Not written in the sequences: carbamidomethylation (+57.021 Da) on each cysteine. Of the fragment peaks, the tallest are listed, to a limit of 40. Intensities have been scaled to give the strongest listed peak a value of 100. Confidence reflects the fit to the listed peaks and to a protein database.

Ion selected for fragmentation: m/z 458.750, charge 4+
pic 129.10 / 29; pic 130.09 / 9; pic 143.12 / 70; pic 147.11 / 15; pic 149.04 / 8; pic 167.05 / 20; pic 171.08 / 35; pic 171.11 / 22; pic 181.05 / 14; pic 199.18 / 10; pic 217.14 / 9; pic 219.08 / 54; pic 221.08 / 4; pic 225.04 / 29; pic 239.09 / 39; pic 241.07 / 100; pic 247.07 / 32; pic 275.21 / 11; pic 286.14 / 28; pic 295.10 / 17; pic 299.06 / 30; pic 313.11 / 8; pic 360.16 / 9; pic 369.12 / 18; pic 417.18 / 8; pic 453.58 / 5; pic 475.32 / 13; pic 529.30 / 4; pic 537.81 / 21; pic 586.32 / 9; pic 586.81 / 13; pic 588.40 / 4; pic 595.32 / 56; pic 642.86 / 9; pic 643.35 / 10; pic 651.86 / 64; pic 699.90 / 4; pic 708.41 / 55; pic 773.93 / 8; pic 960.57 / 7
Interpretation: AVDMLLDNEDKISIKK
Probability: 99%
Also possible: none
Chemical formula: C79H138N20O27S | Bonds covered: 11 of 15 | From protein: Vacuolar protein sorting-associated protein 41 homolog (VPS41, P49754) | Residues: 567-582 | Species: Homo sapiens | Precursor neutral mass: 1830.971 Da | Order taken from the database: A1-V2, E9-K11, S13-I14
Matched peaks:
pic 129.10 / 29 "y1-H2O"; pic 130.09 / 9 "y1-NH3"; pic 143.12 / 70 "a2"; pic 147.11 / 15 "y1"; pic 149.04 / 8 "unassigned"; pic 167.05 / 20 "unassigned"; pic 171.08 / 35 "unassigned"; pic 171.11 / 22 "b2"; pic 181.05 / 14 "unassigned"; pic 199.18 / 10 "unassigned"; pic 217.14 / 9 "unassigned"; pic 219.08 / 54 "int DM-CO"; pic 221.08 / 4 "unassigned"; pic 225.04 / 29 "unassigned"; pic 239.09 / 39 "unassigned"; pic 241.07 / 100 "unassigned"; pic 247.07 / 32 "int DM"; pic 275.21 / 11 "y2"; pic 286.14 / 28 "b3"; pic 295.10 / 17 "unassigned"; pic 299.06 / 30 "unassigned"; pic 313.11 / 8 "unassigned"; pic 360.16 / 9 "int DML"; pic 369.12 / 18 "unassigned"; pic 417.18 / 8 "b4"; pic 453.58 / 5 "unassigned"; pic 475.32 / 13 "y4"; pic 529.30 / 4 "y9-NH3^2"; pic 537.81 / 21 "y9^2"; pic 586.32 / 9 "y10-H2O^2"; pic 586.81 / 13 "y10-NH3^2"; pic 588.40 / 4 "y5"; pic 595.32 / 56 "y10^2"; pic 642.86 / 9 "y11-H2O^2"; pic 643.35 / 10 "b6"; pic 651.86 / 64 "y11^2"; pic 699.90 / 4 "y12-NH3^2"; pic 708.41 / 55 "y12^2"; pic 773.93 / 8 "y13^2"; pic 960.57 / 7 "y8"

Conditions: The sample was sourced from Homo sapiens. For digestion, trypsin was used. Precursor fragmentation: HCD.